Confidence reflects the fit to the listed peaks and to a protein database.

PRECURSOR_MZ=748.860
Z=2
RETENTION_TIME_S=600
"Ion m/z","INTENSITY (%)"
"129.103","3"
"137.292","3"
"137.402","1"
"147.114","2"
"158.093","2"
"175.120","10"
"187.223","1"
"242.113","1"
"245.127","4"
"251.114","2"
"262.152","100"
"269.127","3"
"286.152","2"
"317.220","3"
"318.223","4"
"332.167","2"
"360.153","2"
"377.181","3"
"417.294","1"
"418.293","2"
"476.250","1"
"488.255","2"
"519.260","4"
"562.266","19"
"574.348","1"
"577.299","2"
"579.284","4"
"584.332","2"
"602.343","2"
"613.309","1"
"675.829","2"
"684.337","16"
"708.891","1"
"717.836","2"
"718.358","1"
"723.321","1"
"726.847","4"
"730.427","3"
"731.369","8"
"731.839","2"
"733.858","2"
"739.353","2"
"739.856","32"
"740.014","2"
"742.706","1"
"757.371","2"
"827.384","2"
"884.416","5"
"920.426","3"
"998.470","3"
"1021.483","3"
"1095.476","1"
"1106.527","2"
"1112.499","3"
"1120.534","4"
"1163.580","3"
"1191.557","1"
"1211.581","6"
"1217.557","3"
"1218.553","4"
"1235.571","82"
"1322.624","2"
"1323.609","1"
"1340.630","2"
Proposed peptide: ERVNNGSYTVDSR - high
Formula: C60H97N21O24 | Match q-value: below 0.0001 | Protein: Negative regulator of flagellin synthesis (flgM, Q72EP6) | Protein positions: 76-88 | Protein's organism: Nitratidesulfovibrio vulgaris | Measured neutral mass: 1495.705 Da
Ion assignments: y2 = 262.152; b11 = 1235.571; prec-H2O^2+ = 739.856; y12^2+ = 684.337; y1 = 175.120; y11 = 1211.581; y8 = 884.416; b10 = 1120.534; b11-NH3 = 1218.553; y2-NH3 = 245.127; y10 = 1112.499; b2-NH3 = 269.127; b9 = 1021.483; y3 = 377.181; b11-H2O = 1217.557; y9 = 998.470; b8 = 920.426; b7-H2O = 739.353; y3-NH3 = 360.153; y1-NH3 = 158.093; b2 = 286.152; y7 = 827.384; b12 = 1322.624; y5 = 577.299; y12-NH3^2+ = 675.829; b7 = 757.371; y10-NH3 = 1095.476; y4 = 476.250; y6-NH3 = 723.321; b5 = 613.309

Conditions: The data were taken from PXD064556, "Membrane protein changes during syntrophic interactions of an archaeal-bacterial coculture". The study covers Nitratidesulfovibrio vulgaris str. Hildenborough and Methanococcus maripaludis S2. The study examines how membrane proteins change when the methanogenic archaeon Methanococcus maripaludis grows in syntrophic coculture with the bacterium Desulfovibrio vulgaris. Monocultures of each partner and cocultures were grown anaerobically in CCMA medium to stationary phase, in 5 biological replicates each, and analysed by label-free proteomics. Sample details: material: whole cells; medium: CCMA medium, anaerobic, 37 °C; time: stationary phase. Proteolysis: trypsin. Acquisition: HCD on Orbitrap Exploris 480.